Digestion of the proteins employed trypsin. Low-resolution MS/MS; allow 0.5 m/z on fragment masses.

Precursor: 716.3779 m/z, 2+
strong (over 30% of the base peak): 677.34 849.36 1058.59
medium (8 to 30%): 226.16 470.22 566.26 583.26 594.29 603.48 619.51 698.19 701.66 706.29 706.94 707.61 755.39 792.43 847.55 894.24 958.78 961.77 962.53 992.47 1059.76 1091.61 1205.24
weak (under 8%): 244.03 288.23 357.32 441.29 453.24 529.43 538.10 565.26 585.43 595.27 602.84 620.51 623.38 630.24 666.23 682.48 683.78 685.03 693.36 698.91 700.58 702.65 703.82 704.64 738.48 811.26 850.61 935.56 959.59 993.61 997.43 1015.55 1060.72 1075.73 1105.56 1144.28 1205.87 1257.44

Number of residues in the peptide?
Number of residues: 12.

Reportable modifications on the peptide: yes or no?
No, none.

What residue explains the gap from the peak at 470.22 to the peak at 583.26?
Gap of 113.04 observed, consistent with residue mass 113.08 for leucine or isoleucine (L/I).

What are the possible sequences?
LLNELGDPYELR (99%)

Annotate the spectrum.
y2 at 288.23; y5 at 677.34; y6 at 792.43; y7 at 849.36; y8 at 962.53; y9 at 1091.61; y10(2+) at 603.48; b4 at 470.22; b5 at 583.26; b7 at 755.39; b9 at 1015.55; y10-H2O(2+) at 594.29; b4-NH3 at 453.24; b5-H2O at 565.26; b5-NH3 at 566.26; b6-NH3 at 623.38; b7-NH3 at 738.48; b9-H2O at 997.43; prec-H2O(2+) at 707.61

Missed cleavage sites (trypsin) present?
None present.

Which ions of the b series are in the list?
b4, b5, b7 and b9.